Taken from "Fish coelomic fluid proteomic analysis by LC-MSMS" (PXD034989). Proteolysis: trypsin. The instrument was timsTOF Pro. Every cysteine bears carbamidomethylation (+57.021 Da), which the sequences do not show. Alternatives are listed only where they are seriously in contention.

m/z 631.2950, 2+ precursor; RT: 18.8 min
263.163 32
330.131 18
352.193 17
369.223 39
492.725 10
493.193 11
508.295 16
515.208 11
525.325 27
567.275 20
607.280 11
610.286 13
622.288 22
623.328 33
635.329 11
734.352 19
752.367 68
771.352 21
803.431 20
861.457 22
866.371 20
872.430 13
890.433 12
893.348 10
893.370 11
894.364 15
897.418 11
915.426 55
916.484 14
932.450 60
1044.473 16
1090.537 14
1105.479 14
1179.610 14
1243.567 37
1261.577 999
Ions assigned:
369.223,y3
525.325,y4
932.450,y7
330.131,b3
493.193,b4
893.370,b7
352.193,y3-NH3
508.295,y4-NH3
623.328,y5-NH3
752.367,y6-NH3
915.426,y7-NH3
1044.473,y8-NH3
622.288,precursor-H2O²⁺
1261.577,precursor
ID: (+42.01)-SAEYEDRPPR (90%)
Elemental formula: C53H80N16O20
Monoisotopic mass: 1260.5735 Da
Precursor mass error: +1.6 ppm
Share of listed intensity explained: 79%
Bond coverage: 4 of 9
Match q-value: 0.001